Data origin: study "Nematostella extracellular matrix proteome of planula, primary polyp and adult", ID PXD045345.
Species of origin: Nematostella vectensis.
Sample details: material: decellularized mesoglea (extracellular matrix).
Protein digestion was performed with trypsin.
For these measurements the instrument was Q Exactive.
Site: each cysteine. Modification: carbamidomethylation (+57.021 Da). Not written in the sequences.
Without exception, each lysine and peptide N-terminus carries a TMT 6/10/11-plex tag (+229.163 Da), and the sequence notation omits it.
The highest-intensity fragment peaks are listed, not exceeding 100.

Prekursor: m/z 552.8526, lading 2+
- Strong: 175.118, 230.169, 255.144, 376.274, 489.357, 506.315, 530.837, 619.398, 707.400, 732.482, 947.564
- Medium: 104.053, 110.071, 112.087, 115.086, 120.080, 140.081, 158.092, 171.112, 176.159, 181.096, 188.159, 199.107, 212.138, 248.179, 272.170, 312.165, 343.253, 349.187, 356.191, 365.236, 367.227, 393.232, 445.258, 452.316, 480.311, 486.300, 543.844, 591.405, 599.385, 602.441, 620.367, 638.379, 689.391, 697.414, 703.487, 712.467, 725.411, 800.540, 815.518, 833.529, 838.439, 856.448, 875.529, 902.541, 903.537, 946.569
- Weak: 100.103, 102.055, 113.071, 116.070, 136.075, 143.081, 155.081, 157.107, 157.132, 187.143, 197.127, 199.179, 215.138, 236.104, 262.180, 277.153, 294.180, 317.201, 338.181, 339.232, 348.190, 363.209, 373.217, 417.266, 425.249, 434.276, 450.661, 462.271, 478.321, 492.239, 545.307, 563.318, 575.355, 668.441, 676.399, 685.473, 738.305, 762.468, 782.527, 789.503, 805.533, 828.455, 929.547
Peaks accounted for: 230.169 -> tag ion, 619.398 -> b3, 255.144 -> y2-NH3, 506.315 -> b2, 175.118 -> y1, 732.482 -> b4, 393.232 -> b1, 712.467 -> y6, 272.170 -> y2, 833.529 -> b5, 365.236 -> a1, 112.087 -> imm. R-NH3, 158.092 -> y1-NH3, 543.844 -> prec-H2O 2+, 599.385 -> y5, 356.191 -> y3-NH3, 486.300 -> y4, 815.518 -> b5-H2O, 591.405 -> a3, 136.075 -> imm. Y, 373.217 -> y3, 478.321 -> a2, 157.107 -> y1-H2O, 805.533 -> a5
Likeliest peptide: YLIITPR
Reliability: almost certain
Modified residues: only the fixed ones
Elemental formula: C50[13C]4H90N11[15N]O12
Calculated monoisotopic mass: 1103.6906 Da
Explained intensity: 39%
Cleavages seen: 6 of 6
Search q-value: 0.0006
Neutral mass: 1103.691 Da
Order taken from the database: none